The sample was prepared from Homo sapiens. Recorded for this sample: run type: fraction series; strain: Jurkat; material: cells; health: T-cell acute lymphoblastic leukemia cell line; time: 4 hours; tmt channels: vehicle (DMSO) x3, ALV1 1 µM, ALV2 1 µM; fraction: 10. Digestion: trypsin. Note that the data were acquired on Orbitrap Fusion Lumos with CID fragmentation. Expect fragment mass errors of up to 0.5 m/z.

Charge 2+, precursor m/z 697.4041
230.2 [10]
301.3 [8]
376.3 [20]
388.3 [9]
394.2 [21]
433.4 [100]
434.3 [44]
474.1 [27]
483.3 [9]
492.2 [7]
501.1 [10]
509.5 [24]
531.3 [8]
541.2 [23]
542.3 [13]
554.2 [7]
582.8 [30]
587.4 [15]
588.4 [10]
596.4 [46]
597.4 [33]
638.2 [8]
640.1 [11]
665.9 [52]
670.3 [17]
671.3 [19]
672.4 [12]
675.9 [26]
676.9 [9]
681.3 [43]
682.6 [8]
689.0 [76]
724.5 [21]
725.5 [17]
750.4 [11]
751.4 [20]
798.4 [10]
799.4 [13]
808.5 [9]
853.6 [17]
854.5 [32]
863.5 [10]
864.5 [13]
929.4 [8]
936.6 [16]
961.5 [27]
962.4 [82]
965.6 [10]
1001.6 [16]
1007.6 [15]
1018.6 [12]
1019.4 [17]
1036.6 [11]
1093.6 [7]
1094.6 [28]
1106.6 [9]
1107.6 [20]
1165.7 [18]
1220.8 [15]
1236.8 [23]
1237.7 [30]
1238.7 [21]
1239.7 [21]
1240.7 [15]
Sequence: [TMT6plex]-ASAQYITAALR
Estimated confidence: favoured
Neutral mass: 1392.794 Da
Explained peaks: b4 (587.4); b8-17 (1018.6); b5 (750.4); b6 (863.5); b9 (1106.6); b2 (388.3); b1 (301.3); y5 (531.3); y10 (1093.6)